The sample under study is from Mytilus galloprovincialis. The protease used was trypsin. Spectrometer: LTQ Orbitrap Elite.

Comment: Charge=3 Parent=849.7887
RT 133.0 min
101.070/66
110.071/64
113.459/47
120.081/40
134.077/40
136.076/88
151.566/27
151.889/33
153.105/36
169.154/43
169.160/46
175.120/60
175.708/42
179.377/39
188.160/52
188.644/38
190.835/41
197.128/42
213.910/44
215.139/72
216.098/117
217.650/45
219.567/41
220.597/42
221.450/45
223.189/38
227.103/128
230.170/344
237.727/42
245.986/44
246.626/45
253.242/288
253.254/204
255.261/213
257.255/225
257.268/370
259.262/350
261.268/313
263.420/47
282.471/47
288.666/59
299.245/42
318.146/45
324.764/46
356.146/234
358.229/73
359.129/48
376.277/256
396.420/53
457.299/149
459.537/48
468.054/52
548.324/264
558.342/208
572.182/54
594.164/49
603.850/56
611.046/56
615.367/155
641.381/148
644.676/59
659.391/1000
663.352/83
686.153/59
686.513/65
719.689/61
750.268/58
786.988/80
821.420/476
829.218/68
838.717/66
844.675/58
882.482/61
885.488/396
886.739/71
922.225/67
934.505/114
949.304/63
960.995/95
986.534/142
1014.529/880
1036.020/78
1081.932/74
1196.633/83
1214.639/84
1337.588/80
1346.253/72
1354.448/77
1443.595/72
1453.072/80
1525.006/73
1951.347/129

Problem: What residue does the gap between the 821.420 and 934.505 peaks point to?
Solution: Spacing 113.085 -> leucine or isoleucine (L/I), residue mass 113.084.

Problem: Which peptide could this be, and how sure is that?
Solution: [TMT6plex]-QVTTPEEISQVATISAN[Deamidated]GDK[TMT6plex] (0.99)

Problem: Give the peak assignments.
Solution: 101.070 = Q immonium | 188.644 = y1(2+) | 230.170 = intact tag | 356.146 = PEE internal | 358.229 = b1 | 376.277 = y1 | 457.299 = b2 | 548.324 = y3 | 558.342 = b3 | 641.381 = b4-H2O | 659.391 = b4 | 663.352 = y4 | 821.420 = y6 | 885.488 = b6 | 934.505 = y7 | 986.534 = a7 | 1014.529 = b7 | 1196.633 = b9-H2O | 1214.639 = b9

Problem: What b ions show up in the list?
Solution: b1, b2, b3, b4, b6, b7 and b9.